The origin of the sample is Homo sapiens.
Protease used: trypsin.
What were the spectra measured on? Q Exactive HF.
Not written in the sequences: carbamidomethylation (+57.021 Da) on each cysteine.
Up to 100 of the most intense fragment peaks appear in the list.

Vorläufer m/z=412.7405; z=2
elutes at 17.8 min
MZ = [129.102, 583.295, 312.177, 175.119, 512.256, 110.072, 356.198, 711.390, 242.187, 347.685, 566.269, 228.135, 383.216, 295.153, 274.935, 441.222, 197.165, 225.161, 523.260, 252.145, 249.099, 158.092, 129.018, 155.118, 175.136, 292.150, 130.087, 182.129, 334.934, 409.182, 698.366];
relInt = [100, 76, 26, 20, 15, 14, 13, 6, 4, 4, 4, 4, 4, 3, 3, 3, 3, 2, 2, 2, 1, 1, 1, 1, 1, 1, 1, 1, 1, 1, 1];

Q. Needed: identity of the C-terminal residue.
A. R, arginine.

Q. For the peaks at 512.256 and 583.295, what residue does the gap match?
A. It works out to 71.039, which fits alanine (A) (residue mass 71.037).

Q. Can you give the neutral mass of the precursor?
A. 823.466 Da [(m/z − 1.00728) × 2].

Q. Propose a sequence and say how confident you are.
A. LKAAEHR
Probability: 0.99
Not ruled out: none close

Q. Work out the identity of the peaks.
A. imm H (110.07), y1-NH3 (158.09), y1 (175.12), b2-NH3 (225.16), b2 (242.19), y5^2 (292.15), y2-NH3 (295.15), y2 (312.18), y6-NH3^2 (347.69), y6^2 (356.20), int AAEH (409.18), y3 (441.22), y4 (512.26), y5-NH3 (566.27), y5 (583.30), y6 (711.39)

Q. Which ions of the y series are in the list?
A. y1, y2, y3, y4, y5 and y6.